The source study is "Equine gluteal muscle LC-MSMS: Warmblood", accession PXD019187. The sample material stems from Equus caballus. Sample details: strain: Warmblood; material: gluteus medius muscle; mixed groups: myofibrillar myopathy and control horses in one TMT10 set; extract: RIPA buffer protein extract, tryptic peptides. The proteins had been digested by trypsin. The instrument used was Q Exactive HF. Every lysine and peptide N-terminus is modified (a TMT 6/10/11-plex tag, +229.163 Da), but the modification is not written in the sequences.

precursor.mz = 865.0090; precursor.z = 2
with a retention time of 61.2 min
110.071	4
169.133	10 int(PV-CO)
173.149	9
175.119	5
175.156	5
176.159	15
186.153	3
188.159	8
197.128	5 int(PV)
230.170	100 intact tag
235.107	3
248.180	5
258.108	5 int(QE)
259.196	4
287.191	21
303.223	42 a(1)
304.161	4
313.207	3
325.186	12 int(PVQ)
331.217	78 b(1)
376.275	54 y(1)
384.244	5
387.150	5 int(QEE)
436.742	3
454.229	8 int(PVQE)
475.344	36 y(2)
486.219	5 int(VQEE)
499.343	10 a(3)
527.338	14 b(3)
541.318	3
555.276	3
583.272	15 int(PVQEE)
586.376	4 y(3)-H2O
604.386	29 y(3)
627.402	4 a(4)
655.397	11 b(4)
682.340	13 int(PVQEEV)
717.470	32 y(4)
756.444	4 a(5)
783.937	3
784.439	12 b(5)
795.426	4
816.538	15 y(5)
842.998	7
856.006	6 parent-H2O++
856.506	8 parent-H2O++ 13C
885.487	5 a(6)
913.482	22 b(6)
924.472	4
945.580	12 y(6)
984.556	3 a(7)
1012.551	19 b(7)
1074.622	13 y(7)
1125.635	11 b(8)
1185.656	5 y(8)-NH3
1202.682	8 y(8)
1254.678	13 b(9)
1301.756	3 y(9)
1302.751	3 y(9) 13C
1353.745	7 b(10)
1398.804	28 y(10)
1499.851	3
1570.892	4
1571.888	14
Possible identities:
#1 TPVQEEVIEVK: confident
Mods: only the fixed ones; Elemental formula: C72[13C]8H135N15[15N]2O24; Bond coverage: 10 of 10; Taxon: Equus caballus